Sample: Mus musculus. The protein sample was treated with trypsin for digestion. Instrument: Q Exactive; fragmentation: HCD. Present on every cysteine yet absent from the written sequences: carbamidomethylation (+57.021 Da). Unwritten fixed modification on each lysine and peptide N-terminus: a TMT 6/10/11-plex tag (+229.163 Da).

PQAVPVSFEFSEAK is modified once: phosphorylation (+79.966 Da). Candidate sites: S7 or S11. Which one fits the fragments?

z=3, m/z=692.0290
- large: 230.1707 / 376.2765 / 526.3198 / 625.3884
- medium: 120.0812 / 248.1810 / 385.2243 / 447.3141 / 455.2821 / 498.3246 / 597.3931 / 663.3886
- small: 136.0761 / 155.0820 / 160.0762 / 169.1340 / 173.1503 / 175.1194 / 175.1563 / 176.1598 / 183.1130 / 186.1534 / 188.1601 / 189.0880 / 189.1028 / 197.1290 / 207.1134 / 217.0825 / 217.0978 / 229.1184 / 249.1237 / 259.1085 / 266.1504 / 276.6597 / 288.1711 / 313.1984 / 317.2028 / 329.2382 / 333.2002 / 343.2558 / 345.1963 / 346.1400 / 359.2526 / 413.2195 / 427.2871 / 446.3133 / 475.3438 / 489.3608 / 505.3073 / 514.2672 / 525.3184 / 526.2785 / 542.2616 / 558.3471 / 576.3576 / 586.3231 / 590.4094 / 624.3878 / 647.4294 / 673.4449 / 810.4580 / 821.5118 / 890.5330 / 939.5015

Site assignment: S7 (PQAVPVS(ph)FEFSEAK). The observation of y4 at 663.3886, y5 at 810.4580 and y6 at 939.5015 is consistent with S7 and inconsistent with S11.

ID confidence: 0.99
Fragment assignments: imm. F = 120.0812, int. VP-CO = 169.1340, int. SE-CO = 189.0880, int. VP = 197.1290, int. SE = 217.0825, whole tag = 230.1707, y1-NH3 = 359.2526, y1 = 376.2765, a2 = 427.2871, y2 = 447.3141, b2 = 455.2821, a3 = 498.3246, b3 = 526.3198, y3-H2O = 558.3471, y3 = 576.3576, a4 = 597.3931, b4 = 625.3884, y4 = 663.3886, y5 = 810.4580, b6 = 821.5118, b7-H3PO4 = 890.5330, y6 = 939.5015